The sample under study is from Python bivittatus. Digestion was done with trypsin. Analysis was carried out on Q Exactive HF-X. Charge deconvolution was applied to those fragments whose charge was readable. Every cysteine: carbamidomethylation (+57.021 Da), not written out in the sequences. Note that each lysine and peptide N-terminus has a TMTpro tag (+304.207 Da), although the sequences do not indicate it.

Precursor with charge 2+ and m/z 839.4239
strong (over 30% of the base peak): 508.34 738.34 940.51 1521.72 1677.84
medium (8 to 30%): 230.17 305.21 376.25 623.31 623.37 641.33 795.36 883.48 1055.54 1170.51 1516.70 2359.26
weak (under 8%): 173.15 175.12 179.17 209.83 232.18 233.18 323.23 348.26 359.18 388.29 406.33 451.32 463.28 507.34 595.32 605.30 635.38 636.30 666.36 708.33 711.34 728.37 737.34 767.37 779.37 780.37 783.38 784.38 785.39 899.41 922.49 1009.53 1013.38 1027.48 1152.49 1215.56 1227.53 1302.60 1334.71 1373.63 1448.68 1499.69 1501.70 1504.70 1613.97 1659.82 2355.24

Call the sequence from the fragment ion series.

The 2+ precursor ion, m/z 839.4239, has neutral mass 1676.833 Da.

Starting from water plus a proton (19.018), the y series reads from the C-terminus:
y1 451.32: +432.30 = K(+304.21)
y2 508.34: +57.02 = G
y3 623.37: +115.03 = D
y5 883.48: +260.11 = a mass that would fit L/I + M(+15.99), or P + Y
y6 940.51: +57.03 = G
y7 1055.54: +115.03 = a gap consistent with D
y8 1215.56: +160.02 = C(+57.02)
y9 1302.60: +87.04 = S
Last y -> MH+ (whole peptide): 375.24 = A with the terminal +304.21

b-ion series, N-terminus onward, starting at 1.007 (a proton):
b1 376.25: +375.24 = A with the terminal +304.21
b2 463.28: +87.03 = S
b3 623.31: +160.03 = C(+57.02)
b4 738.34: +115.03 = a gap consistent with D
b5 795.36: +57.02 = G
b ion 1170.51: +375.15 = a gap that this step does not resolve
b ion 1227.53: +57.02 = G
Step from the final b ion to the whole peptide (MH+ - H2O): 432.30 = K(+304.21)

These steps get as far as ASC<gap 115.03>G<gap 260.11>DGK, leaving the gaps open.

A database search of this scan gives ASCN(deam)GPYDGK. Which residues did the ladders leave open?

115.03 Da is N(deam), whose residues add up to 115.027.
260.11 Da is PY, whose residues add up to 260.116.
The whole peptide comes to 1676.833 Da, against 1676.833 measured.

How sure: 0.99
Peak identities: 305.21 (tag ion), 348.26 (a1), 376.25 (b1), 451.32 (y1), 463.28 (b2), 508.34 (y2), 595.32 (a3), 605.30 (b3-H2O), 623.31 (b3), 623.37 (y3), 738.34 (b4), 767.37 (a5), 795.36 (b5), 883.48 (y5), 922.49 (y6-H2O), 940.51 (y6), 1055.54 (y7), 1152.49 (b8-H2O), 1170.51 (b8), 1215.56 (y8), 1227.53 (b9), 1302.60 (y9), 1677.84 (precursor)